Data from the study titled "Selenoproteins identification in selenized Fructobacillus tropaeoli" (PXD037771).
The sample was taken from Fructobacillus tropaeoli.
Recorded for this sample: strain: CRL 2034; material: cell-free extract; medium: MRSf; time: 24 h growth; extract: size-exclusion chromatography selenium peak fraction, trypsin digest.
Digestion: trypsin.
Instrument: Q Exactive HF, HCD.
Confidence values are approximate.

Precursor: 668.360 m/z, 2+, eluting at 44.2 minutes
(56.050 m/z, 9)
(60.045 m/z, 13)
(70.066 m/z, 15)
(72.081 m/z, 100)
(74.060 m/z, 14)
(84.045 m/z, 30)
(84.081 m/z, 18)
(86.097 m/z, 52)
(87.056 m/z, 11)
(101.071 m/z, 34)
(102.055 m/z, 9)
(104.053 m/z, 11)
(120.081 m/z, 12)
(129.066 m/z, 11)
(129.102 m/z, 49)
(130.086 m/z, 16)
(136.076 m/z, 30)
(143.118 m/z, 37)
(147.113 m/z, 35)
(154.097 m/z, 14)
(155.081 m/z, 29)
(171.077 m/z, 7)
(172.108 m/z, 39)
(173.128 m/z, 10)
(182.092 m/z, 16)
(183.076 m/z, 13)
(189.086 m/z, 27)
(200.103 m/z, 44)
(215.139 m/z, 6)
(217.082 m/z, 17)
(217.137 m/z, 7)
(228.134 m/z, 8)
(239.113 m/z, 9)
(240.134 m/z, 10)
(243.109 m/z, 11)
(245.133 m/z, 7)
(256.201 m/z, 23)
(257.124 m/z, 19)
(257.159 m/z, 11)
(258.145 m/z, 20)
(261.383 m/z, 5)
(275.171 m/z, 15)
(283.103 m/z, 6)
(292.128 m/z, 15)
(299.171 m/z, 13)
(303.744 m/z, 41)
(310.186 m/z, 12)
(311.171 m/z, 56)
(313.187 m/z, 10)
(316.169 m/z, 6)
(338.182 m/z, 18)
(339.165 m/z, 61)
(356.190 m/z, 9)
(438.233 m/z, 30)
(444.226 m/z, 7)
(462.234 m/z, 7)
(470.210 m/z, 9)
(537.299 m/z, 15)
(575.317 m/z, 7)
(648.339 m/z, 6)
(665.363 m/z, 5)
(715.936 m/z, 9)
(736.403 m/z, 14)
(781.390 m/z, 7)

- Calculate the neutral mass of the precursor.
  The value is 1334.705 Da, the product of (m/z − 1.00728) and 2.

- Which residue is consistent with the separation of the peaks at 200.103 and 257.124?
  The difference is 57.021, which corresponds to glycine (G), residue mass 57.021.

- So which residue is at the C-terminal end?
  Lysine, i.e. K.

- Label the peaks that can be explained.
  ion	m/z
y1 +K	147.113
y2 +Q	275.171
y3 +Y	438.233
y4 +V	537.299
y5 +Q	665.363
y6 +A	736.403
b2 +QA	200.103
b3 +G	257.124
b4 +V	356.190
y1-H2O	129.102
y1-NH3	130.086
y2-H2O	257.159
y2-NH3	258.145
y5-NH3	648.339
b2-H2O	182.092
b2-NH3	183.076
b3-H2O	239.113
b4-H2O	338.182
b4-NH3	339.165
b5-NH3	470.210
a1	101.071
a2	172.108
int AG	129.066
int ML-CO	217.137
int QV	228.134
int ML	245.133
int YQ	292.128
int AQV	299.171
int LAQ	313.187
int MLA	316.169
int MLAQ	444.226
int AQVY	462.234
imm(V)	72.081
imm(Q-NH3)	84.045
imm(K-NH3)	84.081
imm(L/I)	86.097
imm(M)	104.053
imm(Y)	136.076

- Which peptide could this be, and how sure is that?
  QAGVMLAQVYQK 0.99

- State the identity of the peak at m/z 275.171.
  The ion observed at m/z 275.171 is y2. It represents the last 2 residues (QK), charge 1+.